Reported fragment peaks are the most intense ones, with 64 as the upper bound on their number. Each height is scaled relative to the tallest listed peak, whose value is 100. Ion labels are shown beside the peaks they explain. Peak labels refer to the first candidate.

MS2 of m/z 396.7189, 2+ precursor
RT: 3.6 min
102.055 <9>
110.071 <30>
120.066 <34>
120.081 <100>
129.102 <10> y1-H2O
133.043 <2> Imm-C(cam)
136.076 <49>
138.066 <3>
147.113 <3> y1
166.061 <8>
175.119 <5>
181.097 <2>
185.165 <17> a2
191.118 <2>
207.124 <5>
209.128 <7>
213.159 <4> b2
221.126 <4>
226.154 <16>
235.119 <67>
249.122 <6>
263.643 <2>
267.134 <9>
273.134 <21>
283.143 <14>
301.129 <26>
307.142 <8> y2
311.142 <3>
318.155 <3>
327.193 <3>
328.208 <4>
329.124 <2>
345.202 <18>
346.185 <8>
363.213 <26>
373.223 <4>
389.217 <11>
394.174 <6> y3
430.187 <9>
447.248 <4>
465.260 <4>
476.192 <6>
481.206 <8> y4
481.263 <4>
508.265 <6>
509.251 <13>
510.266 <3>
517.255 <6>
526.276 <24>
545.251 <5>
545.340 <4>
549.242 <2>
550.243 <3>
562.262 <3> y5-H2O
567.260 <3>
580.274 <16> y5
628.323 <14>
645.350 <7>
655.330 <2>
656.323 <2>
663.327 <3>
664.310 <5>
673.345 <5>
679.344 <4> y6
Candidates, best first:
1) IVVSSC[+57.0215]K [0.90]
Modified residues: carbamidomethylation on C6
Cleavages seen: 6 of 6
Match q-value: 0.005

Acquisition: The proteins underwent trypsin digestion. The instrument used was Orbitrap Fusion Lumos.